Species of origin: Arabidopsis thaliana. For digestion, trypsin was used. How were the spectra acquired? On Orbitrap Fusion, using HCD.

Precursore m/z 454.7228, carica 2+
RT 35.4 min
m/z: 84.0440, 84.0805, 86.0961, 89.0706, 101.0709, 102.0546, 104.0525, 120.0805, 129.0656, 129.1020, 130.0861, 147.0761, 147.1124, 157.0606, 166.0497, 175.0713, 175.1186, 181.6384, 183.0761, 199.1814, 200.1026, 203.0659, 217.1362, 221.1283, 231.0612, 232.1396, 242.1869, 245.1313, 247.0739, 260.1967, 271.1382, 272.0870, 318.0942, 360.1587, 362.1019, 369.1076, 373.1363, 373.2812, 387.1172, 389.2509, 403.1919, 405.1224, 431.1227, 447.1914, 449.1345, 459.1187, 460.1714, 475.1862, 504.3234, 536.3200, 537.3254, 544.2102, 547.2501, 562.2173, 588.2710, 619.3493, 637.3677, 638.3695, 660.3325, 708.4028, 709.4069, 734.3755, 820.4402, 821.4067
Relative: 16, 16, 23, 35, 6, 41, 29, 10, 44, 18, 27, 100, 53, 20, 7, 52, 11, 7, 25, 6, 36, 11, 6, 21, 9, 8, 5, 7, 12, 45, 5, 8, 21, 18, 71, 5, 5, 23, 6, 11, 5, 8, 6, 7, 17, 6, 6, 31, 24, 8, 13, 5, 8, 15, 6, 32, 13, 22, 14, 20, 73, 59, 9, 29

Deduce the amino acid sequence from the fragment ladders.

In neutral form, the 2+ precursor at m/z 454.7228 has a mass of 907.431 Da.

y series, read from the C-terminus, beginning at water plus a proton (19.018):
y1 147.1124: +128.0946 = K
y2 260.1967: +113.0843 = L/I
y3 373.2812: +113.0845 = L/I
y4 504.3234: +131.0422 = M
y5 619.3493: +115.0259 = D
y6 734.3755: +115.0262 = D
y7 821.4067: +87.0312 = S
Delta (MH+ - last y): 87.03 = S

b series | from N-terminus | start H+ (1.007):
b2 175.0713: +174.0640 = tentatively A + C, or S + S, order unknown
b4 405.1224: +230.0511 = possibly D + D

Assigned peptide SSDDMLIK, theoretical mass 907.432 Da. The ladders do not distinguish L from I.

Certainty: confident, 99%
What each peak is:
a2 147.0761
internal DDM 362.1019
y6 734.3755
y1 147.1124
b2 175.0713
y2 260.1967
y5 619.3493
internal DDML 475.1862
immonium M 104.0525
y7 821.4067
y1-NH3 130.0861
y4 504.3234
y3 373.2812
immonium L/I 86.0961
internal SDD 318.0942
b2-H2O 157.0606
internal DML 360.1587
y1-H2O 129.1020
internal SDDM 449.1345
immonium K-NH3 84.0805
internal DM 247.0739
internal SD 203.0659
internal DD 231.0612
b3-H2O 272.0870
b4 405.1224
internal ML 245.1313
internal ML-CO 217.1362
b4-H2O 387.1172
y2-H2O 242.1869